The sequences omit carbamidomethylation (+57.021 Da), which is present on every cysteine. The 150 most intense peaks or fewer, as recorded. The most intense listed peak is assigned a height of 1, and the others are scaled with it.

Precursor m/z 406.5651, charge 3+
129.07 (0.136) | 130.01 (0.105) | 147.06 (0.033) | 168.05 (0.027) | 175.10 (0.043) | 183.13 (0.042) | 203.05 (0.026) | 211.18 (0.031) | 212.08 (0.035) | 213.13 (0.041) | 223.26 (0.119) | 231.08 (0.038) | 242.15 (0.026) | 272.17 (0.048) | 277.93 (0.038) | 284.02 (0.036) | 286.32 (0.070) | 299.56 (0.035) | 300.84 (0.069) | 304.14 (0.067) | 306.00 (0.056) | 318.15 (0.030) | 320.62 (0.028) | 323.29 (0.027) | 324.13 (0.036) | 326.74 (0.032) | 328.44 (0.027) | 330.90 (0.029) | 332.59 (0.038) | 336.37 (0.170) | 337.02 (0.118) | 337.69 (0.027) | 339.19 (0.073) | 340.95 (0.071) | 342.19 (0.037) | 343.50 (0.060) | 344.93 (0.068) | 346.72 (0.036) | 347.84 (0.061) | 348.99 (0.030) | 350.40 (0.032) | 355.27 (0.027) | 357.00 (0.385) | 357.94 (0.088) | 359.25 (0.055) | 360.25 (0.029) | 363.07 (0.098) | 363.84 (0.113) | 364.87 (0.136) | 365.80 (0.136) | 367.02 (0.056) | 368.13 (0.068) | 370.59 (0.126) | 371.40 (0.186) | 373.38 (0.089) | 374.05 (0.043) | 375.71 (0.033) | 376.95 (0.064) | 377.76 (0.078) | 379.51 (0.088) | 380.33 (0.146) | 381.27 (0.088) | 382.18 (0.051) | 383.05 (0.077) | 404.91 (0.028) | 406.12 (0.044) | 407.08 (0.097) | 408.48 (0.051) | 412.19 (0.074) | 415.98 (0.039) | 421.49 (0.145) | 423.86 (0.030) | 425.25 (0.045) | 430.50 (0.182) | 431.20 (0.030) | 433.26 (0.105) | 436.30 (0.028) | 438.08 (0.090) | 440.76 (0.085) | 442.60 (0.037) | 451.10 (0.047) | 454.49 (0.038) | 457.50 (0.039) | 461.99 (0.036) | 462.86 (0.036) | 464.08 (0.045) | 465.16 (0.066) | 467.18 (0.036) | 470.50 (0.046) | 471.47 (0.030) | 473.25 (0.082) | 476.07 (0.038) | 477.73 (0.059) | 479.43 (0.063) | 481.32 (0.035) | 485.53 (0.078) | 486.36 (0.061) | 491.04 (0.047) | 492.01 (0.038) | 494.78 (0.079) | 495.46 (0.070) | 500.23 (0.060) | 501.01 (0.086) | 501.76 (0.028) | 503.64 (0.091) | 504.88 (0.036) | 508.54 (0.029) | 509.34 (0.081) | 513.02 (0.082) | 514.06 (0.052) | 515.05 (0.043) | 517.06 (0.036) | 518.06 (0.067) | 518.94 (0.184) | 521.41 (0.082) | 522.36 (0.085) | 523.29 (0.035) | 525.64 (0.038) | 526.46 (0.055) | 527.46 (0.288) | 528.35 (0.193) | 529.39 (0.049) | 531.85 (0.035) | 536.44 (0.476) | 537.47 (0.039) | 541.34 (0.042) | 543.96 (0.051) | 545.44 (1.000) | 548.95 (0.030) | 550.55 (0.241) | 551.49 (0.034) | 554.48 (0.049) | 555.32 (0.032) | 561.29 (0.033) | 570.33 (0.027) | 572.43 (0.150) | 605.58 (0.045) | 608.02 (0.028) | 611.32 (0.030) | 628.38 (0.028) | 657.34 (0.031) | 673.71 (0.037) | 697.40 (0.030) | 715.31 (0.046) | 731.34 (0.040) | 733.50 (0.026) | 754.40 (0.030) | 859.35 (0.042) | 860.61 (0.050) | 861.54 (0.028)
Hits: {"KTEEGTSKPLK": "99%"}
Monoisotopic mass: 1216.6663 Da | Precursor mass error: +5.9 ppm | Backbone bonds with an ion: 3 of 10 | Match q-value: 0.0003 | Stretches of unproven order: K1-E3, E4-T6, S7-L10
Fragment annotation: 129.07 y1-H2O, 357.00 y3 or y7-H2O²⁺, 359.25 b3, 430.50 y8²⁺, 536.44 b10²⁺, 545.44 y10²⁺ or b5, 572.43 y5

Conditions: Organisms in this study: Mus musculus and Rattus norvegicus. Conditions of this sample: material: brain membrane fraction; treatment: affinity purification with anti-CAC1E; method: Orbitrap Elite, CID top10. Peptides were generated by digestion with trypsin. The experiment used CID for fragmentation. Fragment tolerance: 0.5 m/z.